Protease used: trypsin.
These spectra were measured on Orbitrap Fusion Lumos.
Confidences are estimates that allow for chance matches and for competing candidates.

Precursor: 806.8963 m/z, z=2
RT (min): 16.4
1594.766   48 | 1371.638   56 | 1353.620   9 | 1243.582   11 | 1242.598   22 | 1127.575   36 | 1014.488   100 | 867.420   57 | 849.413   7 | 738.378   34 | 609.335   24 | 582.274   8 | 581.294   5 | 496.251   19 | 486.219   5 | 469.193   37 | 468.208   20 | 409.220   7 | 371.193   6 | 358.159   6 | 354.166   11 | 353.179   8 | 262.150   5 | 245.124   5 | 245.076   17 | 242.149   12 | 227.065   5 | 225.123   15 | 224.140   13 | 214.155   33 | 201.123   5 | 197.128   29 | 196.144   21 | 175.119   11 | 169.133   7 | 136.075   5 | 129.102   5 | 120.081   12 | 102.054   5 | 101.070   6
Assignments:
101.070 → a1
102.054 → imm. E
120.081 → imm. F
175.119 → y1
201.123 → int(LS)
214.155 → a2
224.140 → b2-H2O
225.123 → b2-NH3
227.065 → int(ED-H2O)
242.149 → b2
245.076 → int(ED)
245.124 → y2-NH3
262.150 → y2
353.179 → b3-H2O
354.166 → b3-NH3
358.159 → int(LED)
371.193 → b3
409.220 → y3
468.208 → b4-H2O
469.193 → b4-NH3
486.219 → b4
496.251 → y4
581.294 → b5-H2O
582.274 → b5-NH3
609.335 → y5
738.378 → y6
849.413 → y7-H2O
867.420 → y7
1014.488 → y8
1127.575 → y9
1242.598 → y10
1353.620 → y11-H2O
1371.638 → y11
Suggested sequence: QLEDLFEELSFSR (very high, 99%)
PTMs: none; Backbone bonds with an ion: 11 of 12; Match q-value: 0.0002; Observed mass: 1611.778 Da; Order not fixed by the main ion series: Q1-L2